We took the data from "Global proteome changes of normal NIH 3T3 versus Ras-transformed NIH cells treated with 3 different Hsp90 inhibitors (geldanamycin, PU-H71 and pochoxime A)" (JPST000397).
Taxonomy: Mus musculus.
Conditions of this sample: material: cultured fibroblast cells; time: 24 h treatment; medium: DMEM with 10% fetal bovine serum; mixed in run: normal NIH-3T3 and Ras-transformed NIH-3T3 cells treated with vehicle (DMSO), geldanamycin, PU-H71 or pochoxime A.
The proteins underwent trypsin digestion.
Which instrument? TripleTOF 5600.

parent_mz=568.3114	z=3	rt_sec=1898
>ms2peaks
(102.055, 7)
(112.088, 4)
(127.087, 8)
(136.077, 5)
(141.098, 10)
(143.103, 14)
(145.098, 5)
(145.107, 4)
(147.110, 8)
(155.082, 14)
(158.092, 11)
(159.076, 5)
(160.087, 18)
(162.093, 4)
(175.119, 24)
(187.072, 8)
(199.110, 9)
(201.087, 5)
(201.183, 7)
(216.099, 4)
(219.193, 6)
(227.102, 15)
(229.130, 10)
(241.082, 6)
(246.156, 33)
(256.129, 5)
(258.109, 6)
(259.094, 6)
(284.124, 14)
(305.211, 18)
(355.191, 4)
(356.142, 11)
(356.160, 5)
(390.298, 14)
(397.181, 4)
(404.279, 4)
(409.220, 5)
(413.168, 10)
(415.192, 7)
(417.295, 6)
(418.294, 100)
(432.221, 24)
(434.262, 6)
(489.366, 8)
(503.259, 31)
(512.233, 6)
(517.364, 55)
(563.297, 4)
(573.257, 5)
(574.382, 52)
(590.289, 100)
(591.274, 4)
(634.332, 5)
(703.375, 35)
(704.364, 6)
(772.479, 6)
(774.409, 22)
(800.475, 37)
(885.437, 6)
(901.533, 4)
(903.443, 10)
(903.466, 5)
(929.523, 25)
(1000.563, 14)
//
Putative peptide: [+304.2054]-LVGPEEALSAGEAR - secure
Mods: an iTRAQ 8-plex tag on the N-terminus; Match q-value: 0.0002; Protein: Multifunctional procollagen lysine hydroxylase and glycosyltransferase LH3 (Plod3, Q9R0E1); Protein positions: 362-375
Peak labels: 175.119 y1, 246.156 y2, 432.221 y4, 503.259 y5, 590.289 y6, 703.375 y7, 774.409 y8, 903.443 y9, 418.294 b1, 517.364 b2, 574.382 b3, 800.475 b5, 929.523 b6, 1000.563 b7, 158.092 y1-17, 229.130 y2-17, 415.192 y4-17, 573.257 y6-17, 885.437 y9-18, 390.298 a1, 489.366 a2, 901.533 a6, 127.087 int(GP-28), 155.082 int(GP), 159.076 int(SA), 187.072 int(GE), 199.110 int(PE-28), 201.087 int(EA), 216.099 int(SAG), 227.102 int(PE), 241.082 int(EE-18), 258.109 int(AGE), 259.094 int(EE), 284.124 int(GPE), 356.142 int(PEE), 413.168 int(GPEE), 102.055 immonium E, 112.088 immonium R-17, 305.211 tag ion